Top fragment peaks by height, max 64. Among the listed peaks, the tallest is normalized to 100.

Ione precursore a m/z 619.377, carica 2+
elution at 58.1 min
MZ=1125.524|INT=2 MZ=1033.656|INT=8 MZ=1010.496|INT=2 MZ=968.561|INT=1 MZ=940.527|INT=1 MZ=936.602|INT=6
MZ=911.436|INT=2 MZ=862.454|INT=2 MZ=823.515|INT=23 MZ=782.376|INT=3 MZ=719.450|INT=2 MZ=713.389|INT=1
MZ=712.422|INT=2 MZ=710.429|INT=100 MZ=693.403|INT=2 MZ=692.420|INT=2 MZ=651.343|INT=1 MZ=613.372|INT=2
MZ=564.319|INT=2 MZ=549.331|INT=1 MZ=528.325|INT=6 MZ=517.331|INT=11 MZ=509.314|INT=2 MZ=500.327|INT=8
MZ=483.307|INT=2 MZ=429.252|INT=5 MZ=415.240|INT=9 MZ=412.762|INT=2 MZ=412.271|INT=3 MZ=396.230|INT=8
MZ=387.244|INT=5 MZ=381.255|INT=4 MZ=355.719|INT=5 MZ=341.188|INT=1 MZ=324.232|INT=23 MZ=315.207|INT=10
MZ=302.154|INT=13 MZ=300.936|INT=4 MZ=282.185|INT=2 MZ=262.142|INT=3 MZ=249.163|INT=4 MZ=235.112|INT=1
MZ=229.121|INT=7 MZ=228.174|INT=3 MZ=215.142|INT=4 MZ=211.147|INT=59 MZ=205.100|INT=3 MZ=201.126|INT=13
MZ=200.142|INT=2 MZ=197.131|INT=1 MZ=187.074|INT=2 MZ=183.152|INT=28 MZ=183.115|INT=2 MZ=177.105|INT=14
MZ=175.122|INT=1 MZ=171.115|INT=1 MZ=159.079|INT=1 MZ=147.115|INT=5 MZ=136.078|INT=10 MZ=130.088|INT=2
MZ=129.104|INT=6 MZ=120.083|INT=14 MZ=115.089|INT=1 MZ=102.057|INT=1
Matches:
  GFPLLPIANPAK: 99%
Modifications: none | Share of listed intensity explained: 82% | Bonds covered: 8 of 11 | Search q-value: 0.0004 | Organism: Carnobacterium divergens | Neutral mass: 1236.739 Da | Residues the ladder does not order: G1-F2, I7-A8, P10-A11
Peak annotations: 710.43 (y7+), 211.15 (PL internal), 183.15 (PL-CO internal), 823.52 (y8+), 324.23 (PLL internal), 120.08 (imm F), 177.11 (a2+), 201.13 (y2-NH3+), 302.15 (b3+), 517.33 (y10++), 315.21 (y3+), 415.24 (b4+), 500.33 (a5+), 1033.66 (y10+), 396.23 (PIAN internal), 129.10 (y1-H2O+), 936.60 (y9+), 528.33 (b5+), 355.72 (y7++), 147.12 (y1+), 387.24 (a4+), 429.25 (y4+), 205.10 (b2+), 613.37 (y6+), 693.40 (y7-NH3+), 130.09 (y1-NH3+), 200.14 (y2-H2O+), 564.32 (PIANPA internal), 282.19 (PIA internal)

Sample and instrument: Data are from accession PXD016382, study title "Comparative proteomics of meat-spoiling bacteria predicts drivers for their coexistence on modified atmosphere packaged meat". Experimental condition: material: bacterial cells; medium: meat simulation medium; time: exponential growth phase. Proteins were subjected to digestion with trypsin. Instrument: Q Exactive HF-X, HCD.